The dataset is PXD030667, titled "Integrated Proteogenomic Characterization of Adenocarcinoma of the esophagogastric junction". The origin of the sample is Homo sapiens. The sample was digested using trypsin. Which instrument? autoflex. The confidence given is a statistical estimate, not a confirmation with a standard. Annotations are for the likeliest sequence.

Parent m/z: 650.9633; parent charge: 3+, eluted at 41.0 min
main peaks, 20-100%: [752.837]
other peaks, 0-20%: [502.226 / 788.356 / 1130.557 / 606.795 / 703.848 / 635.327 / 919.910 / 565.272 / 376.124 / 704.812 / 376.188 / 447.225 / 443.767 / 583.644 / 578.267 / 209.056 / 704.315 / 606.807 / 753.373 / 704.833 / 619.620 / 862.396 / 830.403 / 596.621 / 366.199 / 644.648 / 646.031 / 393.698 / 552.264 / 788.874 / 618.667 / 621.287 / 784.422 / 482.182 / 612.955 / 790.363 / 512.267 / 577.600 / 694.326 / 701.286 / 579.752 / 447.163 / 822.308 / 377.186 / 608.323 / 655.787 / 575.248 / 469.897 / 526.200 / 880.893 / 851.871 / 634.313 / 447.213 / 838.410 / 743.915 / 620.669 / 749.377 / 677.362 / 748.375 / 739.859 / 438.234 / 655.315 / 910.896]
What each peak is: y5 635.327, y9(2+) 565.272, y10(2+) +T[Phospho] 655.787, y11(2+) +P 704.315, y12(2+) +P 752.837, y13(2+) +A 788.356, b3 +LDF 376.188, b4 +A 447.225, y10-H3PO4(2+) 606.795, y11-H3PO4(2+) 655.315, y12-H3PO4(2+) 703.848, y15-NH3(2+) 910.896, internal-PPT[Phospho] 376.124, internal-APPT[Phospho] 447.163, y11(2+)+i 704.812
Proposed peptide: LDFAPPT[Phospho]PPHYPPHER, probability 0.85
Elemental formula: C88H124N23O26P
Calculated monoisotopic mass: 1949.8825 Da
Precursor mass error: -7.4 ppm
Explained intensity: 44%
Bonds covered: 6 of 15
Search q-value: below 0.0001
From protein: Dynein axonemal assembly factor 5 (DNAAF5, Q86Y56)
Stretches of unproven order: L1-F3, P8-Y11, P12-R16